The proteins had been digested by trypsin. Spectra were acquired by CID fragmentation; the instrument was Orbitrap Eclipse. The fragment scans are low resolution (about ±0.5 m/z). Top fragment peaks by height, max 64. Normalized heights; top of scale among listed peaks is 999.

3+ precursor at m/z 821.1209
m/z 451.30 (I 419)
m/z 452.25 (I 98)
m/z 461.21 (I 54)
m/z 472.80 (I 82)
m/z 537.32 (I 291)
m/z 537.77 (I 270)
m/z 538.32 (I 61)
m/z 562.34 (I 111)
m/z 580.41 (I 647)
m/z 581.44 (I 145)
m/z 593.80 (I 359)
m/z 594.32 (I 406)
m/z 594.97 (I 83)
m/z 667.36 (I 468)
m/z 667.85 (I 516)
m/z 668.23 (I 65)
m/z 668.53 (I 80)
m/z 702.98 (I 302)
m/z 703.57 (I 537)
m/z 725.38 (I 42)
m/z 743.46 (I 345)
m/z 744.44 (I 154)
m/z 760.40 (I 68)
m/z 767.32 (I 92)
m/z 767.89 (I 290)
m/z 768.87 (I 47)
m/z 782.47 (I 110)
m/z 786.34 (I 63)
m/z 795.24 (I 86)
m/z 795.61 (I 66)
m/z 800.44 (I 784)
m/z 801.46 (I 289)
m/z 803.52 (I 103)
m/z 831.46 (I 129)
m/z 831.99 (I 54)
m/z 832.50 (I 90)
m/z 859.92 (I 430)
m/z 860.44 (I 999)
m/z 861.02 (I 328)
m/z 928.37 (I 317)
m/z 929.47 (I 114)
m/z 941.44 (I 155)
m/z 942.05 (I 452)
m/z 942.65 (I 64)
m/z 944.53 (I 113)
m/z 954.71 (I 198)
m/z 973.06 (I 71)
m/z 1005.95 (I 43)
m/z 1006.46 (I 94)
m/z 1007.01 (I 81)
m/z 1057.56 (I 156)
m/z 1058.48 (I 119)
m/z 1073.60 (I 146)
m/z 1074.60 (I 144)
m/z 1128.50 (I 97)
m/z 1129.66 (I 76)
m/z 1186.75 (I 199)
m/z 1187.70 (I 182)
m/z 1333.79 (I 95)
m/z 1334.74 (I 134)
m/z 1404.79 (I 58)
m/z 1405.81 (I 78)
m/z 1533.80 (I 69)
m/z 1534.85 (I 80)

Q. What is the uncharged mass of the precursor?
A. 2460.341 Da, obtained as 3 × (m/z − 1.00728).

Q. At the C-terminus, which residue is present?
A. Lysine (K).

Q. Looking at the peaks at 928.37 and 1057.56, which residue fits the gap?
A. The residue matching the gap of 129.19 is glutamate (E), residue mass 129.04.

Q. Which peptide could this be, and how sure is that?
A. {"[TMTpro]-IQDVALELFAEQGYEK[TMTpro]": 0.99}

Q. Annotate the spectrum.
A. y(1) at 451.30, y(1) isotope at 452.25, b(6)(2+) at 472.80, b(7)(2+) at 537.32, y(2)-H2O at 562.34, y(2) at 580.41, y(2) isotope at 581.44, b(8)(2+) at 594.32, b(9)(2+) at 667.85, b(10)(2+) at 702.98, y(3)-H2O at 725.38, y(3) at 743.46, y(3) isotope at 744.44, b(4) at 760.40, b(11)(2+) at 767.89, y(4)-H2O at 782.47, y(4) at 800.44, y(4) isotope at 801.46, a(5) at 803.52, b(5) at 831.46, b(13)(2+) at 860.44, y(5) at 928.37, y(5) isotope at 929.47, b(14)(2+) at 941.44, b(6) at 944.53, b(15)(2+) at 1006.46, y(6) at 1057.56, y(6) isotope at 1058.48, b(7) at 1073.60, y(7) at 1128.50, y(7) isotope at 1129.66, b(8) at 1186.75, b(8) isotope at 1187.70, b(9) at 1333.79, b(10) at 1404.79, b(11) at 1533.80, b(11) isotope at 1534.85

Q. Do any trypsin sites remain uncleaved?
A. It has none.

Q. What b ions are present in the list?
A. b4, b5, b6, b7, b8, b9, b10, b11, b13, b14 and b15.

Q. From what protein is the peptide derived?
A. Transcriptional regulator, TetR family (KY5_4496c, A0A291QDF3), residues 16 to 31; the same sequence is also encoded elsewhere (other genes: 1).

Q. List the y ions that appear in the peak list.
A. y1, y2, y3, y4, y5, y6 and y7.